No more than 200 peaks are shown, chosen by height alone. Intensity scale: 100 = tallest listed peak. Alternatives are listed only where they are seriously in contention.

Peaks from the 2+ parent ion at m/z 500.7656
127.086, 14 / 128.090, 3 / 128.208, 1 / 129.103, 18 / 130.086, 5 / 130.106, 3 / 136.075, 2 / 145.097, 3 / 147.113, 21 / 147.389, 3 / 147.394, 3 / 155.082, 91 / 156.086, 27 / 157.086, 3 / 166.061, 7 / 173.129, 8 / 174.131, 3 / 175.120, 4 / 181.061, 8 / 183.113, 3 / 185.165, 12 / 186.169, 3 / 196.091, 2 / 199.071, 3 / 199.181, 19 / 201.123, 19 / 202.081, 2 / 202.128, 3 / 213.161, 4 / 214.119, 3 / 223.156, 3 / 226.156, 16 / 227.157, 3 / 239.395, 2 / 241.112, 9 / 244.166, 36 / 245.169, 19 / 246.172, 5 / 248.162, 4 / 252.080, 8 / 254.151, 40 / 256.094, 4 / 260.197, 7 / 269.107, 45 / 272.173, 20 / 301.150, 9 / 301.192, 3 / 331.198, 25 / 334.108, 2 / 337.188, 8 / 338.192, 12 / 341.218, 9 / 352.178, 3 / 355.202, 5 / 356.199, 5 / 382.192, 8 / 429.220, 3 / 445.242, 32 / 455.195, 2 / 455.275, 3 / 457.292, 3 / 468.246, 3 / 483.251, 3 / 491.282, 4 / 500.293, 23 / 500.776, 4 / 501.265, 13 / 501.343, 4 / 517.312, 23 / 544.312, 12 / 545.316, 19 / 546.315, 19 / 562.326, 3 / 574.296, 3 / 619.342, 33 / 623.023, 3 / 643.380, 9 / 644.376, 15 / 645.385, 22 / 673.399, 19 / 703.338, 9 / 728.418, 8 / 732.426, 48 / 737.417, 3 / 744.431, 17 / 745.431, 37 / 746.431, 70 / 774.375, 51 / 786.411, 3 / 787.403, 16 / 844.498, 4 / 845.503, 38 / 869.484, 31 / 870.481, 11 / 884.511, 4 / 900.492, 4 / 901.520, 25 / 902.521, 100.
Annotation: 129.10 is y1-H2O; 130.09 is y1-NH3; 130.11 is y1-H2O isotope; 147.11 is y1; 241.11 is a2; 248.16 is y2; 269.11 is b2; 382.19 is b3; 544.31 is y5-H2O; 562.33 is y5; 619.34 is y6; 732.43 is y7; 869.48 is y8; 870.48 is y8 isotope
Interpretation: MHLGLSNTK (very high, 98%)
Elemental formula: C42H73N13O13S
Precursor error: -0.5 ppm
Bond coverage: 6 of 8
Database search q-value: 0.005
Order not shown by the fragments: L5-N7

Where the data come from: Organisms in this study: Spodoptera frugiperda and Trichoplusia ni. Conditions of this sample: strain: High Five; material: cells; extract: tryptic peptides, high pH reversed-phase prefractionated; method: MaxQuant Andromeda peak list, HCD FTMS. Enzyme used for proteolysis: trypsin. The peak lists were processed by MaxQuant, which moves fragments of known charge to their 1+ m/z.